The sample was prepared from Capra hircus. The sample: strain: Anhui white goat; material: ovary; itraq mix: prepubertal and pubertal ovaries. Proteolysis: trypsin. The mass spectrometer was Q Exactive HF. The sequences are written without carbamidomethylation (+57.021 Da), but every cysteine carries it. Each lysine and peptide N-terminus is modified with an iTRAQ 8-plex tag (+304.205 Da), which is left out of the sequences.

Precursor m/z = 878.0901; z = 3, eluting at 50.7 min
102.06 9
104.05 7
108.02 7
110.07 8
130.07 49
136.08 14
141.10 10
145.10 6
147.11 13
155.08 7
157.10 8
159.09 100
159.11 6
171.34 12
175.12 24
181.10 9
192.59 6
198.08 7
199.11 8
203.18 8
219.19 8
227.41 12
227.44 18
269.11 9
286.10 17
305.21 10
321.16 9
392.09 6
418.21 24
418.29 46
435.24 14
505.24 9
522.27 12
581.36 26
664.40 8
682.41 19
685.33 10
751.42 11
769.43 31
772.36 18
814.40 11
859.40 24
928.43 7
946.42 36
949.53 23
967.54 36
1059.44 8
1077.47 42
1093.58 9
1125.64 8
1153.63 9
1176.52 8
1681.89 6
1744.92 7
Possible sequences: {"LYTSPTWSESVMSSSYSPYR": 0.99}
Modifications: only the fixed ones
Chemical formula: C111[13C]7H174N27[15N]O38S
Calculated monoisotopic mass: 2631.2470 Da
Explained intensity: 68%
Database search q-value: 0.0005
What each peak is:
| m/z | ion |
|---|---|
| 175.12 | y1 |
| 435.24 | y3 |
| 522.27 | y4 |
| 685.33 | y5 |
| 772.36 | y6 |
| 859.40 | y7 |
| 946.42 | y8 |
| 1077.47 | y9 |
| 1176.52 | y10 |
| 418.29 | b1 |
| 581.36 | b2 |
| 682.41 | b3 |
| 769.43 | b4 |
| 967.54 | b6 |
| 1153.63 | b7 |
| 321.16 | y2-NH3 |
| 418.21 | y3-NH3 |
| 505.24 | y4-NH3 |
| 1059.44 | y9-H2O |
| 664.40 | b3-H2O |
| 751.42 | b4-H2O |
| 949.53 | b6-H2O |
| 181.10 | int PT-H2O |
| 199.11 | int PT |
| 102.06 | imm E |
| 104.05 | imm M |
| 136.08 | imm Y |
| 159.09 | imm W |